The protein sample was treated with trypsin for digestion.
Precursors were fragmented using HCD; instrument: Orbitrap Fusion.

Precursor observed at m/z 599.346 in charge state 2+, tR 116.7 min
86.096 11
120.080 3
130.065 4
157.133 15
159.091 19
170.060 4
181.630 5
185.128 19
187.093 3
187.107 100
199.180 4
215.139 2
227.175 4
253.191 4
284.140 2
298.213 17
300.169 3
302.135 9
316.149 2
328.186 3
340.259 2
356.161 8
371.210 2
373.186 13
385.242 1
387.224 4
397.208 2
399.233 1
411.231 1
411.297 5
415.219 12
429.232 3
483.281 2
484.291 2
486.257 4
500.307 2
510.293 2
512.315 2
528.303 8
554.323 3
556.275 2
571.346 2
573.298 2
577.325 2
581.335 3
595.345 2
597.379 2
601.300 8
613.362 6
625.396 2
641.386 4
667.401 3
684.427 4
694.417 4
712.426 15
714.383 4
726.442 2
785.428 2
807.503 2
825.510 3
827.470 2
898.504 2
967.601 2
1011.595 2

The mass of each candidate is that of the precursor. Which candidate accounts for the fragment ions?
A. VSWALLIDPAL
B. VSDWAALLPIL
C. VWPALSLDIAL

A

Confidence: firm, 99%
Peak labels: L/I immonium at 86.10 | W immonium at 159.09 | y2-H2O at 185.13 | b2 at 187.11 | internal LL-CO at 199.18 | internal LL at 227.18 | internal ALL at 298.21 | internal LLI at 340.26 | internal WAL at 371.21 | b3 at 373.19 | y4-H2O at 397.21 | internal ALLI at 411.30 | y4 at 415.22 | internal WALL at 484.29 | y5-H2O at 510.29 | y5 at 528.30 | y6 at 641.39 | y8-H2O at 807.50 | y8 at 825.51 | b8 at 898.50 | y9 at 1011.60